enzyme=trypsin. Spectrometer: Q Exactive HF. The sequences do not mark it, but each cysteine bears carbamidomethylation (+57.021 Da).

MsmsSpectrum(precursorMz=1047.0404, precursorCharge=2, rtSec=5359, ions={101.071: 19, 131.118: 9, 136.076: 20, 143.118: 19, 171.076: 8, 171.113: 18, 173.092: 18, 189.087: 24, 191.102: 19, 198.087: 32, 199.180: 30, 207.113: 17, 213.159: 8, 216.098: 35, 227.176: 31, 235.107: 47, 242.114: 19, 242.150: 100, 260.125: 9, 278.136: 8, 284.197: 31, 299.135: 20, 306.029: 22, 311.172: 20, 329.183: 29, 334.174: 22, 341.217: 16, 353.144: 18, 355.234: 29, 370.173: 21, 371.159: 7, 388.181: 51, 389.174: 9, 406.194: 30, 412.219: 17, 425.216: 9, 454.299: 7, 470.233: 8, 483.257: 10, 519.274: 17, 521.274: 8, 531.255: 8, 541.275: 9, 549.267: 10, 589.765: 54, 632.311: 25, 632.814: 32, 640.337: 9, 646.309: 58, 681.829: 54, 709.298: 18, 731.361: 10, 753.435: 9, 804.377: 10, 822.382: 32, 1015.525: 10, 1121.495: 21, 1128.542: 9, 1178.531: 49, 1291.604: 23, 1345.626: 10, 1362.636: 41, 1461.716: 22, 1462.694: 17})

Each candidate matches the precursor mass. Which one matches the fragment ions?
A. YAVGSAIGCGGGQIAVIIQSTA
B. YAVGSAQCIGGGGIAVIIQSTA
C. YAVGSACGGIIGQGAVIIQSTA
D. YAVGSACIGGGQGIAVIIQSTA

D
Matched b and y ions by option: 11 for A, 12 for B, 11 for C and 14 for D.

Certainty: firm
Marked peaks:
Q immonium	101.071
Y immonium	136.076
y2-H2O	173.092
y2	191.102
GSA-H2O internal	198.087
a2	207.113
GSA internal	216.098
b2	235.107
GIA internal	242.150
y3-H2O	260.125
y3	278.136
IAV internal	284.197
IQS-H2O internal	311.172
IQS internal	329.183
b3	334.174
GIAV internal	341.217
IIQ internal	355.234
y4-H2O	388.181
y4	406.194
y5	519.274
a6	521.274
b6-H2O	531.255
b6	549.267
b7	709.298
b8-H2O	804.377
b8	822.382
b12	1121.495
b13	1178.531
b14	1291.604
b15-NH3	1345.626
b15	1362.636
b16	1461.716